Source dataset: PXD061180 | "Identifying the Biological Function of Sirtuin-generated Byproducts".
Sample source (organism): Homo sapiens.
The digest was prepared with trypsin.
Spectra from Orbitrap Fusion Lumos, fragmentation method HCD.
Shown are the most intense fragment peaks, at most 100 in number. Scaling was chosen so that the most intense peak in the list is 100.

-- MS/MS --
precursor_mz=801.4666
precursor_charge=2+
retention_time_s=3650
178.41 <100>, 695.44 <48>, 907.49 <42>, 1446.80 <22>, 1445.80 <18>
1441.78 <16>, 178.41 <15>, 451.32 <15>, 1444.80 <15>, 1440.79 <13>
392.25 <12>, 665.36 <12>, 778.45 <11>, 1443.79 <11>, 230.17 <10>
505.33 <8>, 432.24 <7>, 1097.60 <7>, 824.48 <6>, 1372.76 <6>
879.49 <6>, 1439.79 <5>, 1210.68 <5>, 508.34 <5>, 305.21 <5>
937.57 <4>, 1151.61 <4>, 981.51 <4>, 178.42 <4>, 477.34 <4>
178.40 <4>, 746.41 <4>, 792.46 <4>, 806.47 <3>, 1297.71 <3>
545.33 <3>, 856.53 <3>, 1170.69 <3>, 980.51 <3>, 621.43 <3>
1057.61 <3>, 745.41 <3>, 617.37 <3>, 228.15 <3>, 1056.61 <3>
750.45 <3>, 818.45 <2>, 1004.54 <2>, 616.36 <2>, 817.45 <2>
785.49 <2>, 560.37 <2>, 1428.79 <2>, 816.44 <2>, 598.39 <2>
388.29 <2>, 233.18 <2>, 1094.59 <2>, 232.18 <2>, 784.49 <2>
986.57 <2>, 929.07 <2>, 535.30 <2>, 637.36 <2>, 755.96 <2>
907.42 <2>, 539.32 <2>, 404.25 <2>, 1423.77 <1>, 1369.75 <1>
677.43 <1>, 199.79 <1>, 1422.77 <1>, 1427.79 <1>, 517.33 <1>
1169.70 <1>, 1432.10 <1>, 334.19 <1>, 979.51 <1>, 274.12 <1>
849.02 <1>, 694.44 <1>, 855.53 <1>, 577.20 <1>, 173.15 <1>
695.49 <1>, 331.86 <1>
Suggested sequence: (+304.21)-SIC(+57.02)LEPFK(+304.21) (0.99)
PTMs: a TMTpro tag on the N-terminus, carbamidomethylation on C3 and a TMTpro tag on K8
Mass error: +2.7 ppm
Explained intensity: 37%
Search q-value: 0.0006
Observed mass: 1600.919 Da
Termini: one end was not made by the enzyme
Annotation: 695.44 y3, 907.49 b5, 451.32 y1, 392.25 b1, 665.36 b3, 778.45 b4, 505.33 b2, 1097.60 y6, 824.48 y4, 879.49 a5, 1210.68 y7, 305.21 cleaved tag, 937.57 y5, 1151.61 b7, 477.34 a2, 792.46 precursor-H2O 2+, 806.47 y4-H2O, 750.45 a4, 1004.54 b6, 598.39 y2, 637.36 a3, 677.43 y3-H2O